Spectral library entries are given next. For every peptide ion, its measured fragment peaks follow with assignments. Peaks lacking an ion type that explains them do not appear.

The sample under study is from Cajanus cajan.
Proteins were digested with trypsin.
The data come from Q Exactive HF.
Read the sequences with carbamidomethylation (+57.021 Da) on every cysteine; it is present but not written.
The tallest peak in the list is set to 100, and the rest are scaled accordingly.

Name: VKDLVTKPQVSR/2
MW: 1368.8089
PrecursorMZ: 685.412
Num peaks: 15
175.119 8 y1
201.123 8 internal VT
228.170 9 b2
229.119 7 internal DL
343.196 17 b3
428.286 6 a4
456.280 8 b4
571.830 5 y10(2+)
586.331 66 y5
635.877 16 y11(2+)
714.425 23 y6
815.473 100 y7
914.540 53 y8
1027.625 26 y9
1142.655 62 y10
P(correct): 0.99

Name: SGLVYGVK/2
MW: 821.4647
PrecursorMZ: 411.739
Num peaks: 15
130.086 42 y1-17
136.076 31 immonium Y
145.061 25 b2
147.113 74 y1
240.134 14 b3-18
246.181 16 y2
258.145 38 b3
270.181 5 internal GLV
303.203 63 y3
320.160 57 internal VYG
331.198 6 y6-17(2+)
466.266 100 y4
565.333 88 y5
678.418 26 y6
735.440 29 y7
P(correct): 0.99

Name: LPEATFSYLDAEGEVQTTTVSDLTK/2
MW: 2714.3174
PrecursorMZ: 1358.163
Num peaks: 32
183.150 11 a2
227.103 51 internal PE
298.140 100 internal PEA
340.187 11 b3
361.245 9 y3
399.187 27 internal PEAT
411.223 30 b4
494.261 11 b5-18
512.272 27 b5
546.253 14 internal PEATF
563.307 56 y5
631.347 10 a6
659.342 10 b6
662.373 15 y6
763.420 40 y7
864.462 12 y8
881.437 10 a8
891.424 15 b8-18
909.436 15 b8
965.516 48 y9
1076.545 9 y10-17
1093.574 41 y10
1137.545 33 b10
1192.639 31 y11
1378.708 71 y13
1507.749 16 y14
1578.780 40 y15
1693.808 28 y16
1694.813 34 y16 iso1
1806.893 28 y17
2056.984 30 y19
2204.056 11 y20
P(correct): 0.99

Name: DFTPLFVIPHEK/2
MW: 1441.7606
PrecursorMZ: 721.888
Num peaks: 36
130.086 1 y1-17
147.113 2 y1
171.113 4 internal TP-28
181.097 2 internal TP-18
183.149 34 internal PL-28
199.108 2 internal TP
207.124 1 internal PH-28
211.144 21 internal PL
233.165 1 internal LF-28
235.108 59 a2
235.120 24 internal PH
258.145 6 y2-18
261.160 2 internal LF
263.103 25 b2
267.109 4 internal HE
276.156 6 y2
294.181 5 internal TPL-18
312.192 2 internal TPL
346.140 5 b3-18
358.212 16 internal PLF
360.229 2 internal LFV
364.160 10 internal PHE
413.214 14 y3
457.281 17 internal PLFV
461.202 1 b4
492.257 9 y4-18
510.267 100 y4
540.317 6 y9(2+)
570.367 4 internal PLFVI
605.342 4 y5-18
623.351 16 y5
703.344 1 b6-18
869.488 39 y7
982.575 14 y8
1079.624 26 y9
1180.682 1 y10
P(correct): 0.99